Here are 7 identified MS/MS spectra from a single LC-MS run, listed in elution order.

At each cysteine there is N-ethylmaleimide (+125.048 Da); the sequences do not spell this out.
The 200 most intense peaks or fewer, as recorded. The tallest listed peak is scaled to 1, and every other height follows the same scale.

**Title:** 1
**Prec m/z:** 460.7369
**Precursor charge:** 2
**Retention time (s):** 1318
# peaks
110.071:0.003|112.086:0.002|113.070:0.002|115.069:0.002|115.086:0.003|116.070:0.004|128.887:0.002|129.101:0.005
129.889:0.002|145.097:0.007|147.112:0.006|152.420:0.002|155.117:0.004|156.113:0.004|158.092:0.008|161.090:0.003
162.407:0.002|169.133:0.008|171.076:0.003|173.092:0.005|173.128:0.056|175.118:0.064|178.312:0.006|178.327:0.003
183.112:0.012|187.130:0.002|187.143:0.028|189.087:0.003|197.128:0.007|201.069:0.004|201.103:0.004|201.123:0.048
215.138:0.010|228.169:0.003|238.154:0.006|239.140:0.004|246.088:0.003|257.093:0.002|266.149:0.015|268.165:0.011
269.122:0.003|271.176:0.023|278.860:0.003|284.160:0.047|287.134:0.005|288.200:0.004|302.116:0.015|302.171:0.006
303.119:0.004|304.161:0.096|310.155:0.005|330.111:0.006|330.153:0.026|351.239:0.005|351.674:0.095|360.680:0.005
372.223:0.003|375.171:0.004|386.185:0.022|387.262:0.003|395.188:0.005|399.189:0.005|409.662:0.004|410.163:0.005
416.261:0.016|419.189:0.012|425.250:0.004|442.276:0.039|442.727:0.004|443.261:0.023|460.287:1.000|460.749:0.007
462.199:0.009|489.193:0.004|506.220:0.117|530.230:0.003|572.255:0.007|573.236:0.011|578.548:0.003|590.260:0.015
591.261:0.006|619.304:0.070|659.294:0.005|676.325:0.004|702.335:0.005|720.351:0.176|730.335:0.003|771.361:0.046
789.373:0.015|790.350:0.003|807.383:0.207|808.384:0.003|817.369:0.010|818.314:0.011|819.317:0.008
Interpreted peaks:
* 175.118 = y1
* 304.161 = y2
* 419.189 = y3
* 506.220 = y4
* 619.304 = y5
* 310.155 = y5++
* 720.351 = y6
* 360.680 = y6++
* 807.383 = y7
* 201.123 = b2
* 302.171 = b3
* 158.092 = y1-NH3
* 287.134 = y2-NH3
* 489.193 = y4-NH3
* 702.335 = y6-H2O
* 351.674 = y6-H2O++
* 789.373 = y7-H2O
* 790.350 = y7-NH3
* 395.188 = y7-H2O++
* 183.112 = b2-H2O
* 284.160 = b3-H2O
* 173.128 = a2
* 161.090 = ST-CO internal
* 171.076 = ST-H2O internal
* 187.143 = TI-CO internal
* 189.087 = ST internal
* 197.128 = TI-H2O internal
* 215.138 = TI internal
* 112.086 = imm R-NH3
* 808.384 = y7 M+1
Top candidate: ISTISDER (near certain, 99%)
Formula: C37H65N11O16; Precursor mass error: -2.0 ppm; Intensity explained: 43%; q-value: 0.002

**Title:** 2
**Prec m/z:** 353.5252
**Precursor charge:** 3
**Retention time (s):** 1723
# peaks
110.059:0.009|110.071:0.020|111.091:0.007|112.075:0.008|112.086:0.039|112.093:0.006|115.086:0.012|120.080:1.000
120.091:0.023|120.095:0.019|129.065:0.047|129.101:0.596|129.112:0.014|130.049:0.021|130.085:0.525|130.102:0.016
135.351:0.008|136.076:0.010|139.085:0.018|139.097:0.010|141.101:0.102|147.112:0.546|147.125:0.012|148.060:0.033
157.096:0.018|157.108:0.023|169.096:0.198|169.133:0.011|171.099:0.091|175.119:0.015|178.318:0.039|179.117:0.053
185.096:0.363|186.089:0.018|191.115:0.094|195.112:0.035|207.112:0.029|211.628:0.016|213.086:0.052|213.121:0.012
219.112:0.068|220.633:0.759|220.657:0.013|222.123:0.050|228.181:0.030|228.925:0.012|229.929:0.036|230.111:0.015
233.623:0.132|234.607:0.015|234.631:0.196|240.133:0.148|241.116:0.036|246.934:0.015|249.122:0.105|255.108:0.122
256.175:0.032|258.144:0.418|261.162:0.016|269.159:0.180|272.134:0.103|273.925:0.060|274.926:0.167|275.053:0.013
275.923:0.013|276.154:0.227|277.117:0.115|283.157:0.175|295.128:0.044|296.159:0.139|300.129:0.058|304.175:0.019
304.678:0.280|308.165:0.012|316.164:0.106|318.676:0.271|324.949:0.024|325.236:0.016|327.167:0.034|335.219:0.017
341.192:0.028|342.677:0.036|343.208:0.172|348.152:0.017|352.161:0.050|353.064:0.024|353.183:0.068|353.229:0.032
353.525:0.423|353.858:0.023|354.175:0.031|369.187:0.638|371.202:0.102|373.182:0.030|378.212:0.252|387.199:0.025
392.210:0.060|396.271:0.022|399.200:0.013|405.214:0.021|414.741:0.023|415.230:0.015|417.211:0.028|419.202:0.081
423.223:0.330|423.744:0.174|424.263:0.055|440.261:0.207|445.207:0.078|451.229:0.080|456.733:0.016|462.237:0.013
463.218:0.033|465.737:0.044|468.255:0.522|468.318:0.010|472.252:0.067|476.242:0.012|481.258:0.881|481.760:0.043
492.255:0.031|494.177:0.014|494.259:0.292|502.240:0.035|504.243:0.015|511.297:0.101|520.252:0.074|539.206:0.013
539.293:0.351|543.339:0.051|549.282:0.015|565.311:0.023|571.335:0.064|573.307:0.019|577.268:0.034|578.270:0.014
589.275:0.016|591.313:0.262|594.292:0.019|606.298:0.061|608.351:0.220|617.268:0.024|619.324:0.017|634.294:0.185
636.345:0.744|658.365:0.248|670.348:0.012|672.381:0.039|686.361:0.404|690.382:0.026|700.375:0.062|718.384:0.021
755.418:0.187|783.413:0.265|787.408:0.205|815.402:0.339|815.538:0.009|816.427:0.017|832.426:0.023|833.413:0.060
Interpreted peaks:
* 147.112 = y1
* 276.154 = y2
* 423.223 = y3
* 494.259 = y4
* 591.313 = y5
* 296.159 = y5++
* 690.382 = y6
* 423.744 = y7++
* 481.258 = y8++
* 213.086 = b2
* 369.187 = b3
* 185.096 = b3++
* 468.255 = b4
* 234.631 = b4++
* 565.311 = b5
* 283.157 = b5++
* 636.345 = b6
* 318.676 = b6++
* 783.413 = b7
* 392.210 = b7++
* 456.733 = b8++
* 129.101 = y1-H2O
* 130.085 = y1-NH3
* 258.144 = y2-H2O
* 405.214 = y3-H2O
* 573.307 = y5-H2O
* 414.741 = y7-H2O++
* 415.230 = y7-NH3++
* 472.252 = y8-H2O++
* 451.229 = b4-NH3
* 619.324 = b6-NH3
* 341.192 = a3
* 440.261 = a4
* 608.351 = a6
* 755.418 = a7
* 353.525 = precursor+++
* 141.101 = PA-CO internal
* 169.096 = PA internal
* 219.112 = AF internal
* 228.181 = RV-CO internal
* 249.122 = FE-CO internal
* 256.175 = RV internal
* 272.134 = DR internal
* 277.117 = FE internal
* 316.164 = PAF internal
* 348.152 = AFE internal
* 353.229 = RVP internal
* 371.202 = DRV internal
* 424.263 = RVPA internal
* 445.207 = PAFE internal
* 112.086 = imm R-NH3
* 120.080 = imm F
* 129.112 = imm R
* 353.858 = precursor+++ M+1
* 481.760 = y8++ M+1
Top candidate: PDRVPAFEK (near certain, 99%)
Formula: C48H75N13O14; Precursor mass error: -1.8 ppm; Intensity explained: 63%; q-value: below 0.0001

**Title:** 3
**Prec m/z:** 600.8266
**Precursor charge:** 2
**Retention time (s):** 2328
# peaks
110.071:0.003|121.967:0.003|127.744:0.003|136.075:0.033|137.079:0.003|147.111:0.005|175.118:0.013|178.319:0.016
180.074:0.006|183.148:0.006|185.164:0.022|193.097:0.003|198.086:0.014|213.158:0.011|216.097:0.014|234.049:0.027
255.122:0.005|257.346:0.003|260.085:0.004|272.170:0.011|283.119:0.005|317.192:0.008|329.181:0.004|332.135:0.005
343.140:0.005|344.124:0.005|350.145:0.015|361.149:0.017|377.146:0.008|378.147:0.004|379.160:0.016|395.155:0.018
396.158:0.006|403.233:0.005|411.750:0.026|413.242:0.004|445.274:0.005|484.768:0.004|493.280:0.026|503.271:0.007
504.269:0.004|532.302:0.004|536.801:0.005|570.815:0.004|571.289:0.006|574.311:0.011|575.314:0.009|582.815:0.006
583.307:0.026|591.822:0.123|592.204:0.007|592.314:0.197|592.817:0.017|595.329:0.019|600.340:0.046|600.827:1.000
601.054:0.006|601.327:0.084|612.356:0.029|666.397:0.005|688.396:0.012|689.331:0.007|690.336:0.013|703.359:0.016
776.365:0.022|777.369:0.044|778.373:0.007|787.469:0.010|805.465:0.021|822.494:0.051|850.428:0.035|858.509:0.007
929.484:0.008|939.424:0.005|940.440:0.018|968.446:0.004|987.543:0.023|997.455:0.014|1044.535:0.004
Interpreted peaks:
* 175.118 = y1
* 272.170 = y2
* 612.356 = y5
* 822.494 = y7
* 411.750 = y7++
* 493.280 = y8++
* 536.801 = y9++
* 216.097 = b2
* 379.160 = b3
* 929.484 = b8
* 595.329 = y5-NH3
* 805.465 = y7-NH3
* 403.233 = y7-NH3++
* 484.768 = y8-NH3++
* 198.086 = b2-H2O
* 361.149 = b3-H2O
* 571.289 = b5-H2O
* 591.822 = precursor-H2O++
* 592.314 = precursor-NH3++
* 600.827 = precursor++
* 136.075 = imm Y
* 137.079 = imm Y M+1
* 592.817 = precursor-NH3++ M+1
* 601.327 = precursor++ M+1
Top candidate: QSYPLPSRPR (near certain, 99%)
Formula: C53H85N17O15; Precursor mass error: -2.0 ppm; Intensity explained: 75%; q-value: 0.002

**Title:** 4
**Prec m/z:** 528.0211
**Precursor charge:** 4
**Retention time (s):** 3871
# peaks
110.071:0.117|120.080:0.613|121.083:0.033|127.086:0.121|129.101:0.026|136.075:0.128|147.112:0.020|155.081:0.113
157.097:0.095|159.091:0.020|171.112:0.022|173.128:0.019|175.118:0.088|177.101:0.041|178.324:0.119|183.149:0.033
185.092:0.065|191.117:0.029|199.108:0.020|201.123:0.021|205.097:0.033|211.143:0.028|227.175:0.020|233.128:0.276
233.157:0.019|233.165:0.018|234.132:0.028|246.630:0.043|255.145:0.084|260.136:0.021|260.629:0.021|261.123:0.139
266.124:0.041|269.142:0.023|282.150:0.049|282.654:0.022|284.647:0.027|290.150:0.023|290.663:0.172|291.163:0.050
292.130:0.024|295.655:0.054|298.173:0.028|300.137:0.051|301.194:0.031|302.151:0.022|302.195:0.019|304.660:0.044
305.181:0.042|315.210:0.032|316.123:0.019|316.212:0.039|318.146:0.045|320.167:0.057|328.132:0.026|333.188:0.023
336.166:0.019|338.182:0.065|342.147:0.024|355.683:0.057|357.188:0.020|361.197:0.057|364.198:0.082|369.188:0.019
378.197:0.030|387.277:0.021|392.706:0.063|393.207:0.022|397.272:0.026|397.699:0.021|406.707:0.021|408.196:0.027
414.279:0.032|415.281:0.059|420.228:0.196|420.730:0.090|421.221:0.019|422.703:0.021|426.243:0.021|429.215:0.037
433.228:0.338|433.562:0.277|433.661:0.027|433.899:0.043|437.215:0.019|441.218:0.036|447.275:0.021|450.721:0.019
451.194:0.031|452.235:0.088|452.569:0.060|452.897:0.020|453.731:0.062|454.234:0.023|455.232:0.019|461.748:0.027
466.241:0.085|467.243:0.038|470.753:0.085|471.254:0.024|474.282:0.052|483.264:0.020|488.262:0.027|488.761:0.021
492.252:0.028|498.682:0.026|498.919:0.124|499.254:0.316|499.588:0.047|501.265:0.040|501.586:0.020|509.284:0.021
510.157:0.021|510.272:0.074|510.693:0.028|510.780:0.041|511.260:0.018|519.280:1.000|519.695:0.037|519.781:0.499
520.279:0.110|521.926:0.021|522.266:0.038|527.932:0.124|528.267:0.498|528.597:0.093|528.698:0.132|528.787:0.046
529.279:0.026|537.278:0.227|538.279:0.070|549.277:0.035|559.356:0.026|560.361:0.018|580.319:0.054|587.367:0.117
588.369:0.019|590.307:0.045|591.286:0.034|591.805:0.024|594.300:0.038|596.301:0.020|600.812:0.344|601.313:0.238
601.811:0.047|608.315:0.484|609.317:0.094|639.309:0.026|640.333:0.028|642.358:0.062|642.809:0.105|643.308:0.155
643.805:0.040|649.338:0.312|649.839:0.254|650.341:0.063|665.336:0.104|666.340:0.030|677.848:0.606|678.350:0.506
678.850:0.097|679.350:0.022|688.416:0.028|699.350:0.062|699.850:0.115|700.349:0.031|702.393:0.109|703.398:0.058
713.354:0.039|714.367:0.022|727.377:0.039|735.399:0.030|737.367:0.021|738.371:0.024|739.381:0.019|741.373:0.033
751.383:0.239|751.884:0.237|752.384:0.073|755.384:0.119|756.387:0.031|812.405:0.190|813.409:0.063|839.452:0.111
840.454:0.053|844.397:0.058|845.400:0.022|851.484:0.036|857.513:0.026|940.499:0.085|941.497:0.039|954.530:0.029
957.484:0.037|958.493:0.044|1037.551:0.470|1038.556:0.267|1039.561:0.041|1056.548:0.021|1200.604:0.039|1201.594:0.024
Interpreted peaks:
* 175.118 = y1
* 361.197 = y2
* 474.282 = y3
* 587.367 = y4
* 702.393 = y5
* 839.452 = y6
* 420.228 = y6++
* 940.499 = y7
* 470.753 = y7++
* 1037.551 = y8
* 519.280 = y8++
* 600.812 = y9++
* 649.338 = y10++
* 433.228 = y10+++
* 677.848 = y11++
* 452.235 = y11+++
* 751.383 = y12++
* 201.123 = b2
* 338.182 = b3
* 466.241 = b4
* 537.278 = b5
* 269.142 = b5++
* 608.315 = b6
* 304.660 = b6++
* 755.384 = b7
* 378.197 = b7++
* 812.405 = b8
* 406.707 = b8++
* 455.232 = b9++
* 461.748 = y7-H2O++
* 510.272 = y8-H2O++
* 591.805 = y9-H2O++
* 640.333 = y10-H2O++
* 260.136 = b5-H2O++
* 260.629 = b5-NH3++
* 590.307 = b6-H2O
* 591.286 = b6-NH3
* 295.655 = b6-H2O++
* 737.367 = b7-H2O
* 369.188 = b7-H2O++
* 397.699 = b8-H2O++
* 173.128 = a2
* 509.284 = a5
* 580.319 = a6
* 127.086 = GP-CO internal
* 155.081 = GP internal
* 171.112 = PT-CO internal
* 177.101 = FG-CO internal
* 199.108 = PT internal
* 205.097 = FG internal
* 227.175 = LL internal
* 233.128 = PY-CO internal
* 261.123 = PY internal
* 266.124 = HQ internal
* 290.150 = AAF internal
* 302.151 = FGP internal
* 318.146 = GPY internal
* 336.166 = PTH internal
* 408.196 = HQAA internal
* 451.194 = PTHD internal
* 110.071 = imm H
* 120.080 = imm F
* 136.075 = imm Y
* 159.091 = imm W
* 121.083 = imm F M+1
* 234.132 = PY-CO internal M+1
* 420.730 = y6++ M+1
* 433.562 = y10+++ M+1
* 433.899 = y10+++ M+2
* 452.569 = y11+++ M+1
* 467.243 = b4 M+1
* 471.254 = y7++ M+1
* 519.781 = y8++ M+1
* 520.279 = y8++ M+2
* 538.279 = b5 M+1
* 588.369 = y4 M+1
* 601.313 = y9++ M+1
* 601.811 = y9++ M+2
* 609.317 = b6 M+1
* 649.839 = y10++ M+1
* 650.341 = y10++ M+2
* 678.350 = y11++ M+1
* 678.850 = y11++ M+2
* 679.350 = y11++ M+3
* 703.398 = y5 M+1
* 751.884 = y12++ M+1
* 752.384 = y12++ M+2
* 756.387 = b7 M+1
* 813.409 = b8 M+1
* 840.454 = y6 M+1
* 941.497 = y7 M+1
* 1038.556 = y8 M+1
* 1039.561 = y8 M+2
Top candidate: SLHQAAFGPYPTHDLLWR (near certain, 99%)
Formula: C99H141N27O25; Precursor mass error: -1.8 ppm; Intensity explained: 69%; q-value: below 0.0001

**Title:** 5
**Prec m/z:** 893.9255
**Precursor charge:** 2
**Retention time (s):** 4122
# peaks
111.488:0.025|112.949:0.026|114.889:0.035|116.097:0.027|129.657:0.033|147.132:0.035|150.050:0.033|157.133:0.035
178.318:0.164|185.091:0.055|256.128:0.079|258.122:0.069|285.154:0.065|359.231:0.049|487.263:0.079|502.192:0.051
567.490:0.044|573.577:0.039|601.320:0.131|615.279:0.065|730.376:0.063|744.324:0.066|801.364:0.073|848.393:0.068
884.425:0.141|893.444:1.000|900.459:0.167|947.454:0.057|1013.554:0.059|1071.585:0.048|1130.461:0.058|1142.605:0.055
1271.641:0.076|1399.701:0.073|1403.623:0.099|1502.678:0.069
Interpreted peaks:
* 487.263 = y5
* 848.393 = y8
* 947.454 = y9
* 1403.623 = y12
* 1502.678 = y13
* 285.154 = b3
Top candidate: GQVVDCIVMTEPGTGR (very likely, 90%)
Formula: C74H123N21O26S2; Precursor mass error: -1.4 ppm; Intensity explained: 13%; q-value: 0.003

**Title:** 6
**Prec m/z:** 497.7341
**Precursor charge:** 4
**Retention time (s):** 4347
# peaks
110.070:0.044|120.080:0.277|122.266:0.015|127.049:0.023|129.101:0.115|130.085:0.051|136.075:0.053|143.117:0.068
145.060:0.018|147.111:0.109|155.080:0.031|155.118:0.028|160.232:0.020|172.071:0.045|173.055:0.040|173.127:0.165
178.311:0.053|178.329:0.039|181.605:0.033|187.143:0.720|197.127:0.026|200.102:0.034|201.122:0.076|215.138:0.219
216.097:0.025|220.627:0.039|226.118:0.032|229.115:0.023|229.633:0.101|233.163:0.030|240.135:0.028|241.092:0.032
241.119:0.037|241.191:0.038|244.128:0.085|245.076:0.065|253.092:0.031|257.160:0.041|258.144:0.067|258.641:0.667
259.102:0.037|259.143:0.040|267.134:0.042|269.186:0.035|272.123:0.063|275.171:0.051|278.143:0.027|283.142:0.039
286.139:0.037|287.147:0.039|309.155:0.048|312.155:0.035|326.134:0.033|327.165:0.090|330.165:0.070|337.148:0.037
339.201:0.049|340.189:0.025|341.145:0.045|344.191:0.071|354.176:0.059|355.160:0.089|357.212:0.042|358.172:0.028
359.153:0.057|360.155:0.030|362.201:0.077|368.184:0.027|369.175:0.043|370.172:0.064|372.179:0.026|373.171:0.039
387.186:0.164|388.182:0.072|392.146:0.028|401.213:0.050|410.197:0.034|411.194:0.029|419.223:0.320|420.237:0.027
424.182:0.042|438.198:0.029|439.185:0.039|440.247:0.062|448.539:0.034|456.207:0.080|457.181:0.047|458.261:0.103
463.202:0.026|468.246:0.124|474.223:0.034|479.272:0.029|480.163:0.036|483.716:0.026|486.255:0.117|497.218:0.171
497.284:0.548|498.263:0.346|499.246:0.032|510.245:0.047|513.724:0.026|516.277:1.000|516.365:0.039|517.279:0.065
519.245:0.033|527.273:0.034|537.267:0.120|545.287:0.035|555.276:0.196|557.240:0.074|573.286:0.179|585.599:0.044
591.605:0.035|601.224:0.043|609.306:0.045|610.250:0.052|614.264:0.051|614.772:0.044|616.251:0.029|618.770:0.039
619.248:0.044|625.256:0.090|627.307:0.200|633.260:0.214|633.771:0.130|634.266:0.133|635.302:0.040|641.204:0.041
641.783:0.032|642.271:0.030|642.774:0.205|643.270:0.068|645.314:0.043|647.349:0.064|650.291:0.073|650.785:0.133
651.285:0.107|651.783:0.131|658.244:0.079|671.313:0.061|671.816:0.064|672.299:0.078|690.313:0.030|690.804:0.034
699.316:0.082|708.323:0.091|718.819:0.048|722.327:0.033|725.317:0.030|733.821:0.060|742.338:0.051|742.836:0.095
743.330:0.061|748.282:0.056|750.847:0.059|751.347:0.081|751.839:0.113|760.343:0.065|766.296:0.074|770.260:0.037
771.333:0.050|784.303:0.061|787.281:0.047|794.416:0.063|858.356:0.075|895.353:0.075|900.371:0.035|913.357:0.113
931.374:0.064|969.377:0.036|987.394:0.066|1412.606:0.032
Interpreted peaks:
* 147.111 = y1
* 275.171 = y2
* 362.201 = y3
* 181.605 = y3++
* 419.223 = y4
* 516.277 = y5
* 258.641 = y5++
* 645.314 = y6
* 784.303 = y7
* 931.374 = y8
* 708.323 = y13++
* 751.839 = y14++
* 215.138 = b2
* 330.165 = b3
* 387.186 = b4
* 486.255 = b5
* 573.286 = b6
* 129.101 = y1-H2O
* 130.085 = y1-NH3
* 257.160 = y2-H2O
* 258.144 = y2-NH3
* 344.191 = y3-H2O
* 401.213 = y4-H2O
* 627.307 = y6-H2O
* 766.296 = y7-H2O
* 913.357 = y8-H2O
* 457.181 = y8-H2O++
* 513.724 = y9-H2O++
* 557.240 = y10-H2O++
* 614.264 = y11-H2O++
* 642.774 = y12-H2O++
* 699.316 = y13-H2O++
* 742.836 = y14-H2O++
* 197.127 = b2-H2O
* 312.155 = b3-H2O
* 369.175 = b4-H2O
* 468.246 = b5-H2O
* 555.276 = b6-H2O
* 187.143 = a2
* 458.261 = a5
* 127.049 = GS-H2O internal
* 145.060 = GS internal
* 155.080 = PG internal
* 172.071 = GN internal
* 173.055 = DG internal
* 173.127 = SI-CO internal
* 201.122 = SI internal
* 216.097 = SQ internal
* 226.118 = GVS-H2O internal
* 241.092 = GNS-H2O internal
* 244.128 = GVS internal
* 259.102 = GNS internal
* 272.123 = DGV internal
* 286.139 = LDG internal
* 357.212 = GVSI internal
* 359.153 = DGVS internal
* 370.172 = PGSQ internal
* 120.080 = imm F
* 259.143 = y5++ M+1
* 360.155 = DGVS internal M+1
* 517.279 = y5 M+1
* 743.330 = y14-H2O++ M+1
Top candidate: TLDGVSIGNSLFDEPGSQK and an aluminium ion in place of three protons (+23.958 Da), position not fixed by the fragments (very likely, 90%)

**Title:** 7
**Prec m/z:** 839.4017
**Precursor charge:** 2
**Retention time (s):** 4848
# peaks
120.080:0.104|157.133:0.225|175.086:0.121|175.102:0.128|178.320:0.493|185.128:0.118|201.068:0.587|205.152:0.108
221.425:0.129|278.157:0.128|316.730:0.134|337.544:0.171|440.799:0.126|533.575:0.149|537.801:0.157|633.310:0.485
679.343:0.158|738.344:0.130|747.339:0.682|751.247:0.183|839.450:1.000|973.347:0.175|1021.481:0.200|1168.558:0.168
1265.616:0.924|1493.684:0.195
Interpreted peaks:
* 278.157 = y2
* 679.343 = y6
* 1021.481 = y9
* 1168.558 = y10
* 1265.616 = y11
* 633.310 = y11++
* 1493.684 = y12
* 747.339 = y12++
* 185.128 = b2
* 738.344 = y12-H2O++
* 157.133 = a2
* 120.080 = imm F
Top candidate: ALCPFDNLQSVSMK (very likely, 90%)
Formula: C73H116N18O23S2; Precursor mass error: -0.8 ppm; Intensity explained: 49%; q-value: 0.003

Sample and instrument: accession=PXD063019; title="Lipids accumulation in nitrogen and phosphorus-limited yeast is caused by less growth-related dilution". Species listed for the study: Yarrowia lipolytica and Rhodotorula toruloides. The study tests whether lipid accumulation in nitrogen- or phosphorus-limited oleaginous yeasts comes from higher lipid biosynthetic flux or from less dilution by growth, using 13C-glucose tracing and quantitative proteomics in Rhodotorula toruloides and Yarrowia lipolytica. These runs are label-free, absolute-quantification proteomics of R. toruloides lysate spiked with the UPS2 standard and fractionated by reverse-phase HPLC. Enzyme used for proteolysis: trypsin. Ion dissociation was performed by HCD.